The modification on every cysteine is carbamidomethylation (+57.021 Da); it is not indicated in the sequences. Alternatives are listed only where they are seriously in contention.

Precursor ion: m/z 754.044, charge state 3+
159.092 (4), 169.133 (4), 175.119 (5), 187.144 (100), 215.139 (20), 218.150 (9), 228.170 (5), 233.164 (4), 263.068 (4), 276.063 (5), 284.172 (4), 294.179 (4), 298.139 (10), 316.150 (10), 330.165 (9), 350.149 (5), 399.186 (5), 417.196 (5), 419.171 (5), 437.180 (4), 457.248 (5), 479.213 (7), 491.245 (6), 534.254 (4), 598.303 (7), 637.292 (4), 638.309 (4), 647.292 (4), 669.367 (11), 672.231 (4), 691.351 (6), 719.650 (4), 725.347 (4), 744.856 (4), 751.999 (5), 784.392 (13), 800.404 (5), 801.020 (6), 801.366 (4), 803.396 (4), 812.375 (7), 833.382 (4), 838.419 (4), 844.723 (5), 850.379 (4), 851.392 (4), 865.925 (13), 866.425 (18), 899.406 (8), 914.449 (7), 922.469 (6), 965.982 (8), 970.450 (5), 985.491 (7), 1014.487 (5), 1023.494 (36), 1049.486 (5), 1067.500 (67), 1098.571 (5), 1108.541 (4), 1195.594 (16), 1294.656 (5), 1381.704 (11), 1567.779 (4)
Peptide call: TLDSLYWSVKPASSSFGSEAK
Est. probability: 99%
Modifications: none
Monoisotopic mass: 2259.1059 Da
Matched intensity: 78%
Bonds covered: 16 of 20
Protein: Ribosomal biogenesis protein LAS1L (LAS1L, Q9Y4W2)
Residues: 531-551
Measured neutral mass: 2259.110 Da
Order not fixed by the main ion series: T1-L2, G17-E19, A20-K21
What each peak is:
y2 218.150
y5 491.245
y6 638.309
y7 725.347
y8 812.375
y9 899.406
y10 970.450
y11 1067.500
y11(2+) 534.254
y12 1195.594
y12(2+) 598.303
y13 1294.656
y14 1381.704
y14(2+) 691.351
y15 1567.779
y15(2+) 784.392
y16(2+) 865.925
y17(2+) 922.469
y18(2+) 965.982
y19(2+) 1023.494
b2 215.139
b3 330.165
b4 417.196
y11-H2O 1049.486
y19-H2O(2+) 1014.487
b4-H2O 399.186
b15-NH3(2+) 803.396
a2 187.144
int. VK 228.170
int. LDS-H2O 298.139
int. LDS 316.150
int. YW 350.149
int. YWS-H2O 419.171
int. YWS 437.180
int. DSLY 479.213
imm(W) 159.092
y16(2+) iso1 866.425

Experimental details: The sample material stems from Homo sapiens. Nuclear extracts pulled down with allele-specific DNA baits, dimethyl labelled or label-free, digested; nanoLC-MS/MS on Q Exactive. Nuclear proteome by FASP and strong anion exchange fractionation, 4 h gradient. Fragmentation was carried out by HCD.